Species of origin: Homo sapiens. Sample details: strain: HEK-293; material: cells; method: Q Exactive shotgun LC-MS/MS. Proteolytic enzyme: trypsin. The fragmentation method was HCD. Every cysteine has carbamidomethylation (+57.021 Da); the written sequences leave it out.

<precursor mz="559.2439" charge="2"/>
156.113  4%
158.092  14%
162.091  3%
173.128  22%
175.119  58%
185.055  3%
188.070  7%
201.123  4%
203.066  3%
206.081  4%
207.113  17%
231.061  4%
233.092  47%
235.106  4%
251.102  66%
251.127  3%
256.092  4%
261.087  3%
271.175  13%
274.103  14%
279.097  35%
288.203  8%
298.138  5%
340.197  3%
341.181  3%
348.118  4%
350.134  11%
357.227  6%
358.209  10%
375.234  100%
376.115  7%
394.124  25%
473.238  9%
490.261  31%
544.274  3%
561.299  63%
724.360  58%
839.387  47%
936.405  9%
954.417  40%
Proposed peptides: {"YDN[Deamidated]YADSLR": "secure"}
Modified residues: deamidation on N3
Bond coverage: 8 of 8
Precursor neutral mass: 1116.473 Da
Residues whose order the peaks leave open: none
What each peak is:
158.092 y1-NH3
173.128 internal SL-CO
175.119 y1
185.055 internal DS-H2O
201.123 internal SL
203.066 internal DS
207.113 internal YA-CO
231.061 internal DN[Deamidated]
235.106 internal YA
251.102 a2
256.092 internal ADS-H2O
261.087 b2-H2O
271.175 y2-NH3
274.103 internal ADS
279.097 b2
288.203 y2
350.134 internal N[Deamidated]YA
357.227 y3-H2O
358.209 y3-NH3
375.234 y3
376.115 b3-H2O
394.124 b3
473.238 y4-NH3
490.261 y4
544.274 y5-NH3
561.299 y5
724.360 y6
839.387 y7
936.405 y8-H2O
954.417 y8